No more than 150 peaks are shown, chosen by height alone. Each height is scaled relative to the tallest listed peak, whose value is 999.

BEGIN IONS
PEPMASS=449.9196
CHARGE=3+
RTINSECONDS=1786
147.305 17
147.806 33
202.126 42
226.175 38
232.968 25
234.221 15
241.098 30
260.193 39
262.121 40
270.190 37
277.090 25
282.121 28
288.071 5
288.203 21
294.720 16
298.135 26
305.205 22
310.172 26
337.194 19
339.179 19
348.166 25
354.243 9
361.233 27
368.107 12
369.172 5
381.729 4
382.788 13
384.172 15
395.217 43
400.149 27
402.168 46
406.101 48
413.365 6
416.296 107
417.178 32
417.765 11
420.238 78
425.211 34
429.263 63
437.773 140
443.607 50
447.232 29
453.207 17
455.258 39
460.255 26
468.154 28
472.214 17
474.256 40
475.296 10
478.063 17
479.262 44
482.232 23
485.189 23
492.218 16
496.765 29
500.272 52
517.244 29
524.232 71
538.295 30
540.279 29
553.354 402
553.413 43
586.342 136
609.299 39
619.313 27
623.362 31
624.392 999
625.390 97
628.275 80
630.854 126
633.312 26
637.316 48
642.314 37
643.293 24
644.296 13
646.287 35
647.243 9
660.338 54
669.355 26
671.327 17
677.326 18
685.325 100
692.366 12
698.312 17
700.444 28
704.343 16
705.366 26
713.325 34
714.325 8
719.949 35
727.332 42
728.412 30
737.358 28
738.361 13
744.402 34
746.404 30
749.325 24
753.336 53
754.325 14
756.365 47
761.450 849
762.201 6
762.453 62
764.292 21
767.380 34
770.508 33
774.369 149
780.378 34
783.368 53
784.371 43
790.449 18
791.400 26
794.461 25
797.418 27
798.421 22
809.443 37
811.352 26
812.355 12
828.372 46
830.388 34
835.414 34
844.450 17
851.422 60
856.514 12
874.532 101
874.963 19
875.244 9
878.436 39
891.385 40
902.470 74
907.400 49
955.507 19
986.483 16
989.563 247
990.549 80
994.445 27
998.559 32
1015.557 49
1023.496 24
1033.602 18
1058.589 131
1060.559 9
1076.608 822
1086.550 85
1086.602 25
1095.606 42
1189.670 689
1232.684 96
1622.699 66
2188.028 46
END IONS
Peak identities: {"288.203": "y2", "416.296": "y3", "553.354": "y4", "624.392": "y5", "761.450": "y6", "874.532": "y7", "437.773": "y7^2", "989.563": "y8", "1076.608": "y9", "1189.670": "y10", "630.854": "y11^2", "1060.559": "b10", "270.190": "y2-18", "429.263": "y7-17^2", "1058.589": "y9-18", "586.342": "y10-18^2", "337.194": "AHK internal", "453.207": "SDLH internal", "474.256": "HAHK internal", "625.390": "y5 iso1", "762.453": "y6 iso1"}
Call: SALSDLHAHKLR
Confidence in the match: 99%
Modifications: none | Elemental formula: C58H98N20O17 | Calculated monoisotopic mass: 1346.7419 Da | Mass error: -3.6 ppm | Explained intensity: 55% | Protein: Hemoglobin subunit alpha (HBA1, P69905) | Protein positions: 82-93 | Protein's organism: Homo sapiens | Termini: one end was not made by the enzyme | Order not shown by the fragments: L11-R12

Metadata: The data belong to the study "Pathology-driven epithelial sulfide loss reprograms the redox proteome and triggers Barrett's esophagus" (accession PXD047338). Organism(s): Homo sapiens. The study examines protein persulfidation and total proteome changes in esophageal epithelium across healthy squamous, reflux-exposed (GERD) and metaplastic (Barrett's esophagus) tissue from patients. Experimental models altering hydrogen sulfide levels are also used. Experimental condition: material: esophageal biopsy. Proteins were proteolysed with trypsin. The instrument in this experiment was timsTOF Pro 2.